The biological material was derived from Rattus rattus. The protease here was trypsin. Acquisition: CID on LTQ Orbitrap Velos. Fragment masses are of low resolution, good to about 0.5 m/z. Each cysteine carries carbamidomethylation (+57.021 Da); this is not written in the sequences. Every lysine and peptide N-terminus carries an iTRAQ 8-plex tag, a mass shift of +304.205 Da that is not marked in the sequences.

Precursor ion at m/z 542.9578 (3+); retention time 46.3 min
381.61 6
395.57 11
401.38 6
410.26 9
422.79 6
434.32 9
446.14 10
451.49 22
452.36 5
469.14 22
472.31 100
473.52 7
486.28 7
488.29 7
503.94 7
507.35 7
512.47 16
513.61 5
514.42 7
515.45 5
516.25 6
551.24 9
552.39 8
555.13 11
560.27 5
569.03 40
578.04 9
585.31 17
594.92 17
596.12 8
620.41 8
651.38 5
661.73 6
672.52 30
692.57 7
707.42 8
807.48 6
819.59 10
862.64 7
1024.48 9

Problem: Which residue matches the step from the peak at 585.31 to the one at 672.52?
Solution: Between the peaks lies a gap of 87.21, matching serine (S), for which the residue mass is 87.03.

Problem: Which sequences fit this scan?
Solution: EEGSTFSLPTVR
Confidence in the match: very strong

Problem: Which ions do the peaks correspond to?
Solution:
401.38 y7-H2O++
410.26 y7++
434.32 b1
472.31 y4
585.31 y5
620.41 b3
672.52 y6
707.42 b4
819.59 y7
1024.48 b7-H2O

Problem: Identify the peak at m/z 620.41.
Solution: The ion at m/z 620.41 is b3, corresponding to the first 3 residues (EEG), charge 1+.

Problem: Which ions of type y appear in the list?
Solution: y4, y5, y6 and y7.

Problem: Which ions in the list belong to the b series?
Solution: b1, b3 and b4.

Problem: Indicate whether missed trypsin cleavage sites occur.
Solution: Missed cleavages: none.